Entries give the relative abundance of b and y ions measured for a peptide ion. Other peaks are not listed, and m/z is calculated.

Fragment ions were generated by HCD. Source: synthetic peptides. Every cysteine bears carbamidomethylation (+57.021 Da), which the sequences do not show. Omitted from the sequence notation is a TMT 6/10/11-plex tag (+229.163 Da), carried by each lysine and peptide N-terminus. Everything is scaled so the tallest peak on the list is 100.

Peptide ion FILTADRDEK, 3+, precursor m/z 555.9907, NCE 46
377.239(100) = b(1)
490.323(93) = b(2)
376.276(43) = y(1)
603.407(41) = b(3)
505.318(39) = y(2)
620.345(33) = y(3)
388.727(26) = y(4)^2+
704.454(15) = b(4)
890.518(10) = b(6)
645.367(6) = y(9)^2+
581.327(4) = b(8)^2+
775.492(4) = b(5)
962.510(3) = y(6)
481.759(2) = y(6)^2+
532.283(2) = y(7)^2+
588.825(2) = y(8)^2+
1063.558(2) = y(7)

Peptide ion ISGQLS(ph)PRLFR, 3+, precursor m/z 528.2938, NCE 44
175.119(100) = y(1)
344.716(88) = y(5)^2+
487.308(68) = b(3)
343.254(66) = b(1)
615.366(55) = b(4)
430.286(41) = b(2)
435.271(38) = y(3)
322.187(22) = y(2)
728.450(7) = b(5)
296.190(4) = y(4)^2+

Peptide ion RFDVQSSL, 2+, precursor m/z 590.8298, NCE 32
525.282(100) = b(7)^2+
438.250(97) = b(5)^2+
481.766(70) = b(6)^2+
219.134(45) = y(2)
648.367(41) = b(3)
875.494(31) = b(5)
132.102(20) = y(1)
374.221(19) = b(4)^2+
747.435(15) = b(4)
306.166(14) = y(3)
962.526(14) = b(6)
386.271(7) = b(1)
1049.558(7) = b(7)
434.225(5) = y(4)
533.293(5) = y(5)

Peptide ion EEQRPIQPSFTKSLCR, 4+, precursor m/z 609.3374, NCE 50
488.255(100) = b(2)
175.119(95) = y(1)
359.213(82) = b(1)
616.314(49) = b(3)
555.809(32) = b(7)^2+
268.136(30) = y(4)^2+
535.266(24) = y(4)
386.711(22) = b(4)^2+
491.780(22) = b(6)^2+
335.150(17) = y(2)
647.851(14) = b(9)^2+
448.234(12) = y(3)
662.866(12) = y(9)^2+
772.415(10) = b(4)
1324.724(9) = y(9)
435.238(8) = b(5)^2+
721.385(8) = b(10)^2+
614.339(6) = y(8)^2+
982.552(6) = b(6)
1110.610(6) = b(7)
604.335(5) = b(8)^2+
1227.672(5) = y(8)
771.909(4) = b(11)^2+
892.524(4) = y(5)
993.571(4) = y(6)
1140.640(4) = y(7)
497.289(3) = y(6)^2+
446.765(2) = y(5)^2+
570.823(2) = y(7)^2+
783.437(2) = y(11)^2+
869.468(2) = b(5)
1038.565(2) = y(15)^2+
1294.695(2) = b(9)
663.039(1) = b(13)^3+
726.895(1) = y(10)^2+
831.964(1) = y(12)^2+

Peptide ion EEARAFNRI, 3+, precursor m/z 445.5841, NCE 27
424.248(100) = y(7)^2+
488.255(77) = b(2)
358.200(12) = b(4)^2+
620.352(12) = y(5)
359.213(11) = b(1)
524.275(9) = b(7)^2+
549.314(9) = y(4)
393.719(4) = b(5)^2+
467.253(4) = b(6)^2+
488.770(4) = y(8)^2+
559.292(4) = b(3)
132.102(3) = y(1)

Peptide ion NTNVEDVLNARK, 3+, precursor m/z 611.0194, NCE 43
465.308(100) = y(6)^2+
902.442(74) = b(6)
376.276(70) = y(1)
559.304(66) = b(3)
344.213(44) = b(1)
658.372(31) = b(4)
445.261(24) = b(2)
787.415(14) = b(5)
1001.510(13) = b(7)
522.822(12) = y(7)^2+
302.211(10) = y(3)^2+
415.774(9) = y(5)^2+
929.609(9) = y(6)
1173.679(9) = y(8)
744.423(8) = y(11)^2+
717.457(7) = y(4)
359.232(6) = y(4)^2+
636.877(6) = y(9)^2+
693.899(6) = y(10)^2+
1044.636(6) = y(7)
603.414(4) = y(3)
532.377(3) = y(2)
1114.594(3) = b(8)
1272.747(3) = y(9)
266.692(2) = y(2)^2+
728.391(2) = b(11)^2+
1299.674(2) = b(10)
1386.790(2) = y(10)
1228.637(1) = b(9)

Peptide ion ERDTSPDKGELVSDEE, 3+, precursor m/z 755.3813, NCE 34
515.754(100) = b(7)^2+
787.415(70) = b(10)^2+
843.957(63) = b(11)^2+
315.674(60) = b(3)^2+
994.520(33) = b(14)^2+
148.060(30) = y(1)
893.491(30) = b(12)^2+
1030.500(20) = b(7)
409.714(17) = b(5)^2+
694.383(17) = b(8)^2+
1234.636(17) = y(9)
630.341(13) = b(3)
722.893(13) = b(9)^2+
1059.042(13) = b(15)^2+
277.103(10) = y(2)
366.198(10) = b(4)^2+
479.162(10) = y(4)
258.161(7) = b(2)^2+
359.213(7) = b(1)
578.230(7) = y(5)
691.314(7) = y(6)
818.421(7) = b(5)
915.473(7) = b(6)
937.007(7) = b(13)^2+
515.314(3) = b(2)
953.466(3) = y(15)^2+
1446.716(3) = y(11)

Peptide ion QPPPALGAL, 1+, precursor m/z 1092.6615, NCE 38
638.387(100) = y(7)
358.229(82) = b(1)
735.440(43) = y(8)
455.282(21) = b(2)
541.334(21) = y(6)
373.245(5) = y(4)
203.139(3) = y(2)
260.160(3) = y(3)
552.334(2) = b(3)
720.424(2) = b(5)
132.102(1) = y(1)
444.282(1) = y(5)

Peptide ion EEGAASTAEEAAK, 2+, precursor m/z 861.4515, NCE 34
376.276(100) = y(1)
488.255(89) = b(2)
616.314(82) = b(4)
518.350(75) = y(3)
447.313(68) = y(2)
687.351(67) = b(5)
359.213(66) = b(1)
1035.552(54) = y(8)
647.393(49) = y(4)
774.383(47) = b(6)
1204.553(47) = b(10)
1106.589(46) = y(9)
1234.648(46) = y(11)
545.277(42) = b(3)
1346.627(41) = b(12)
948.520(40) = y(7)
776.435(38) = y(5)
1075.510(37) = b(9)
1275.590(37) = b(11)
1363.690(36) = y(12)
875.431(34) = b(7)
946.468(30) = b(8)
1177.626(16) = y(10)